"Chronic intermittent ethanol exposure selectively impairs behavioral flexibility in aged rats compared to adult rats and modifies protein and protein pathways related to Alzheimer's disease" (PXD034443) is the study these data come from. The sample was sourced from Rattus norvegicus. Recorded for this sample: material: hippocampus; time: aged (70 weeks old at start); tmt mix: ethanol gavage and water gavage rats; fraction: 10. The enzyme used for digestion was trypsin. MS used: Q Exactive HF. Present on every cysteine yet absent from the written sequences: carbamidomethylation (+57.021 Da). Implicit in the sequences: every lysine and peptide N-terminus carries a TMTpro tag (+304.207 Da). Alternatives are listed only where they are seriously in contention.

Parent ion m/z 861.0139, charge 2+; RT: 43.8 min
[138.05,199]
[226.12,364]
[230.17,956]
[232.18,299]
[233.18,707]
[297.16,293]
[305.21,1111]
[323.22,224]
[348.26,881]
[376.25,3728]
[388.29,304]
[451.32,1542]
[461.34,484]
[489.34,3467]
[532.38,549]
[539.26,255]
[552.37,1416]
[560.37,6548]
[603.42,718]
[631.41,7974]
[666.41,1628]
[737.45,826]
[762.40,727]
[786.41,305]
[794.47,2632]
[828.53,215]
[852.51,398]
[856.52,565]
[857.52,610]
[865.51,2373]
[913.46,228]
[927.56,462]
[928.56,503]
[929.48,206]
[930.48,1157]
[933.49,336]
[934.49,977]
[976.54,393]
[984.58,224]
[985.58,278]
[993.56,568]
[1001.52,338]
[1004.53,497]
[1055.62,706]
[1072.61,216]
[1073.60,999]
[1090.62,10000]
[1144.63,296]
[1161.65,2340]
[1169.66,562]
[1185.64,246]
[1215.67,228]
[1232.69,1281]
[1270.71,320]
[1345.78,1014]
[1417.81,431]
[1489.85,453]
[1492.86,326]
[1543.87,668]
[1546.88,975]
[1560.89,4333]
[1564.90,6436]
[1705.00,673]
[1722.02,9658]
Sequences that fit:
#1 ALAAPQAGANTK: 99%
PTMs: only the fixed ones | Formula: C63[13C]14H131N17[15N]4O22 | Calculated monoisotopic mass: 1720.0129 Da | Precursor error: +0.2 ppm | Bond coverage: 11 of 11 | Protein match: Zinc finger C2HC domain-containing protein 1A (Zc2hc1a, A0A8I6AU51) | Species: Rattus norvegicus | Order not shown by the fragments: none
Annotation: internal PQ 226.12, internal APQ 297.16, cleaved tag 305.21, a1 348.26, b1 376.25, y1 451.32, a2 461.34, b2 489.34, a3 532.38, internal PQAGAN 539.26, y2 552.37, b3 560.37, a4 603.42, b4 631.41, y3 666.41, y4 737.45, y5 794.47, a6 828.53, parent-NH3^2+ 852.51, b6 856.52, b6 M+1 857.52, y6 865.51, b7 927.56, b7 M+1 928.56, y7-NH3 976.54, b8 984.58, b8 M+1 985.58, y7 993.56, b9 1055.62, y8-H2O 1072.61, y8-NH3 1073.60, y8 1090.62, y9-NH3 1144.63, y9 1161.65, b10 1169.66, y10-NH3 1215.67, y10 1232.69, b11 1270.71, y11 1345.78